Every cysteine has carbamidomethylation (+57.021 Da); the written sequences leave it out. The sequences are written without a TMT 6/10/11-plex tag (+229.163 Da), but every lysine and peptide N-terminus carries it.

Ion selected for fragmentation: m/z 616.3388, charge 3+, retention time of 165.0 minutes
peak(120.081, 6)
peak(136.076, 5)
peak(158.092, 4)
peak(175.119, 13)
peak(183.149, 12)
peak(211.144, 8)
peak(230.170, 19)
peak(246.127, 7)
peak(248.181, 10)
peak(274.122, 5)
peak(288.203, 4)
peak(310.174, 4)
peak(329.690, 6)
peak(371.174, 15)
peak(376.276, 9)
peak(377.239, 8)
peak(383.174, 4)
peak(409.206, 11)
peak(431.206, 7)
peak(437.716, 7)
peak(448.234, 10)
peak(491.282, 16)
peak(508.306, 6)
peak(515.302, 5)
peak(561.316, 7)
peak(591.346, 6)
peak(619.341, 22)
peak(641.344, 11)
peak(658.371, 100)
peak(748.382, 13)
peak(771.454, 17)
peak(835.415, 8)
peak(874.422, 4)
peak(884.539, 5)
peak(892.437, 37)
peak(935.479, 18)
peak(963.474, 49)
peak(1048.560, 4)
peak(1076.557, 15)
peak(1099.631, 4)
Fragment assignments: 175.12 y1+ +R, 288.20 y2+ +L, 448.23 y3+ +C, 561.32 y4+ +L, 658.37 y5+ +P, 329.69 y5++, 771.45 y6+ +I, 884.54 y7+ +L, 1099.63 y10+ +SGA, 377.24 b1+ +F, 491.28 b2+ +N, 619.34 b3+ +Q, 748.38 b4+ +E, 835.42 b5+ +S, 892.44 b6+ +G, 963.47 b7+ +A, 1076.56 b8+ +L, 158.09 y1-NH3+, 431.21 y3-NH3+, 641.34 y5-NH3+, 874.42 b6-H2O+, 591.35 a3+, 935.48 a7+, 1048.56 a8+, 183.15 internal IP-CO, 211.14 internal IP, 246.13 internal LC-CO, 274.12 internal LC, 371.17 internal PLC, 120.08 F immonium, 230.17 intact tag
First choice: FNQESGALIPLCLR
Reliability: 99%
Modifications: only the fixed ones
Chemical formula: C79[13C]4H136N21[15N]O23S
Precursor mass error: -1.5 ppm
Share of listed intensity explained: 88%
Bonds covered: 13 of 13
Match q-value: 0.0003
Protein match: Suppressor of fused homolog (SUFU, Q9UMX1)
Neutral mass: 1845.995 Da
Order not fixed by the main ion series: none

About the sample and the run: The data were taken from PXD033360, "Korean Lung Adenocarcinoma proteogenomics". The biological source of the sample is Homo sapiens. Sample conditions: material: lung tissue; clinical group: never-smoker lung adenocarcinoma without EGFR or ALK alteration; extract: tryptic peptides, high-pH reversed-phase fraction, global proteome; fraction: 14. Digestion protease: trypsin. Acquired on Q Exactive with HCD.